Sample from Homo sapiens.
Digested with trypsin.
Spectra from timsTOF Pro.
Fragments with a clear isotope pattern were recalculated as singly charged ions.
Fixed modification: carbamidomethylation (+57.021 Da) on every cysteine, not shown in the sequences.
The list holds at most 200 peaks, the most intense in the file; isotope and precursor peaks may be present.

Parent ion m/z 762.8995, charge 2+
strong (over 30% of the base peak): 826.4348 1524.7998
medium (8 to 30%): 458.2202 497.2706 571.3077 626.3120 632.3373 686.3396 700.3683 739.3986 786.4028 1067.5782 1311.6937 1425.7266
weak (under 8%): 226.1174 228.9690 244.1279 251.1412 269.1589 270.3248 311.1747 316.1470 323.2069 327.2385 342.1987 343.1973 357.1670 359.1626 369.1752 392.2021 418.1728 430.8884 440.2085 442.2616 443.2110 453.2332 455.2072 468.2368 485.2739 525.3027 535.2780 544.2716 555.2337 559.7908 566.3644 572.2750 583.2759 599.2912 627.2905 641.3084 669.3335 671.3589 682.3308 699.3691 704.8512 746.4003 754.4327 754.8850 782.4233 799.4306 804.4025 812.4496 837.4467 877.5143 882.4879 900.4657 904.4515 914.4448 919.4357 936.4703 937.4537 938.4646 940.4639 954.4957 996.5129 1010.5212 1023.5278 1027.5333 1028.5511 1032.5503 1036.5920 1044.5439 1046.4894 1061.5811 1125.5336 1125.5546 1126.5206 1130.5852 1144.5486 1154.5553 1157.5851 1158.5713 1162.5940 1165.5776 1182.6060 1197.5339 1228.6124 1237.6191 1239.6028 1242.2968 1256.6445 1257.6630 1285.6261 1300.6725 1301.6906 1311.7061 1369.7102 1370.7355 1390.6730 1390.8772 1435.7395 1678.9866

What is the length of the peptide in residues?
A total of 13 residues.

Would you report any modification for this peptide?
No, there is none to report.

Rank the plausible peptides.
1. VDKDLQSLEDILH (near certain)

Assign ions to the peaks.
ion	m/z
y2	269.16
b3	343.20
b4-H2O	440.21
b4	458.22
internal KDLQ	485.27
y4	497.27
b5	571.31
b10^2	572.28
y5	626.31
b6-NH3	682.33
b6	699.37
y12-NH3^2	704.85
y6	739.40
b7	786.40
y7	826.43
y8-H2O	936.47
y8-NH3	937.45
y8	954.50
b9-H2O	1010.52
y9	1067.58
b10-H2O	1125.53
b10-NH3	1126.52
y10-NH3	1165.58
y10	1182.61
b11-NH3	1239.60
b11	1256.64
b12	1369.71
y12	1425.73
parent	1524.80

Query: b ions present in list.
b3, b4, b5, b6, b7, b10, b11 and b12.

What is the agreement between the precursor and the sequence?
Referenced to the computed m/z of 762.8988, the error is +0.9 ppm.

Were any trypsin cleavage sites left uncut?
1 altogether: after K3.